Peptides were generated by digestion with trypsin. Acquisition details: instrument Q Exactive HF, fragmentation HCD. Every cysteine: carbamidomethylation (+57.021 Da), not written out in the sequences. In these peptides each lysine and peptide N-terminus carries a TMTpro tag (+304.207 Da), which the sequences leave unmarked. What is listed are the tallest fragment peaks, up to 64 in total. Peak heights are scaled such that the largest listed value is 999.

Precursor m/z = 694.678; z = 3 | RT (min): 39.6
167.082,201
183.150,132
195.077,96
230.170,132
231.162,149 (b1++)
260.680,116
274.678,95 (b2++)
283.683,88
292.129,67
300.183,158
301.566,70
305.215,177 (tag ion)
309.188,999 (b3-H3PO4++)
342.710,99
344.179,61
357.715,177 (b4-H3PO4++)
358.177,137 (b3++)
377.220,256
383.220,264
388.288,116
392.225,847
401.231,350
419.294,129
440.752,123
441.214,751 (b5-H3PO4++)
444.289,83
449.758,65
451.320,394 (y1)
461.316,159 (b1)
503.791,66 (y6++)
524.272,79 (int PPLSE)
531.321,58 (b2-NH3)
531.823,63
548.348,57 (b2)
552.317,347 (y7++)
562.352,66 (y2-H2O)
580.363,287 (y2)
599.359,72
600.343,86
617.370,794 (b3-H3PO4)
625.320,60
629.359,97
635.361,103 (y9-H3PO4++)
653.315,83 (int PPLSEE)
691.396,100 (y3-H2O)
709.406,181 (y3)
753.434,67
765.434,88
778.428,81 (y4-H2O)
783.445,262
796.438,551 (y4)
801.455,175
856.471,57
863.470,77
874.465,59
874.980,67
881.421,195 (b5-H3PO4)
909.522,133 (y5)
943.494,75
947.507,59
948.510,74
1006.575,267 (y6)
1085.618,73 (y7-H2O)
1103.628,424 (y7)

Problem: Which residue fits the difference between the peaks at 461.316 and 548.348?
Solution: Gap 87.032: serine (S), residue mass 87.032.

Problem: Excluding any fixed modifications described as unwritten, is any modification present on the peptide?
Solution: Yes, it bears phosphorylation on S3 and phosphorylation on S5.

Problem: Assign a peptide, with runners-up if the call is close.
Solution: RSS[+79.9663]PS[+79.9663]PPLSEEK
P(correct): 0.99

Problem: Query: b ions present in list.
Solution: b1, b2 and b3.

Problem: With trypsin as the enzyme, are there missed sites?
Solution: 1, C-terminal to R1.

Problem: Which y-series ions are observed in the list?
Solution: y1, y2, y3, y4, y5, y6 and y7.

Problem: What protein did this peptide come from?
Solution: Sorting nexin-11 (Snx11, Q91WL6), residues 190 to 201.